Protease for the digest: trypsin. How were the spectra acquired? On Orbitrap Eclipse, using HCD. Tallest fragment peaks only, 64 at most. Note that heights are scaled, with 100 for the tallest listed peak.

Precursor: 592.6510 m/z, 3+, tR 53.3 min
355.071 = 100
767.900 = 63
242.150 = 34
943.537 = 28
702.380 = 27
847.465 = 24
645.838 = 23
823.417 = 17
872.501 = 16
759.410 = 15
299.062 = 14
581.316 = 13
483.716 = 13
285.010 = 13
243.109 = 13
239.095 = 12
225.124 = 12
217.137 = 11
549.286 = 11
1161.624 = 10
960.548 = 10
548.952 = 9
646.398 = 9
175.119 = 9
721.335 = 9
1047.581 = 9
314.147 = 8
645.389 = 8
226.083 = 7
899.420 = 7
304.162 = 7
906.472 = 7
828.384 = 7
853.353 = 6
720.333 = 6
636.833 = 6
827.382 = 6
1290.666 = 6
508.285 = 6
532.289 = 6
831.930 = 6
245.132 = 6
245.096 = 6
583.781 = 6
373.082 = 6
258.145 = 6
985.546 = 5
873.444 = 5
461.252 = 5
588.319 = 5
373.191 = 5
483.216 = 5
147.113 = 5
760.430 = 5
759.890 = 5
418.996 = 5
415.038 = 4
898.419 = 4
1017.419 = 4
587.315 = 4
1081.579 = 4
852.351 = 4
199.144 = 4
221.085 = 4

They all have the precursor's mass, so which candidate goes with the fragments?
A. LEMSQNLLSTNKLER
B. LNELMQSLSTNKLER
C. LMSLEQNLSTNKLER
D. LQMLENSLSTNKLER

Answer D: LQMLENSLSTNKLER.

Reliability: 0.99
Fragment matches: 175.12 [y1], 304.16 [y2], 760.43 [y6], 847.47 [y7], 960.55 [y8], 1047.58 [y9], 1161.62 [y10], 581.32 [y10++], 1290.67 [y11], 645.84 [y11++], 702.38 [y12++], 767.90 [y13++], 831.93 [y14++], 242.15 [b2], 373.19 [b3], 636.83 [y11-H2O++], 823.42 [y14-NH3++], 225.12 [b2-NH3], 217.14 [internal ML-CO], 245.13 [internal ML]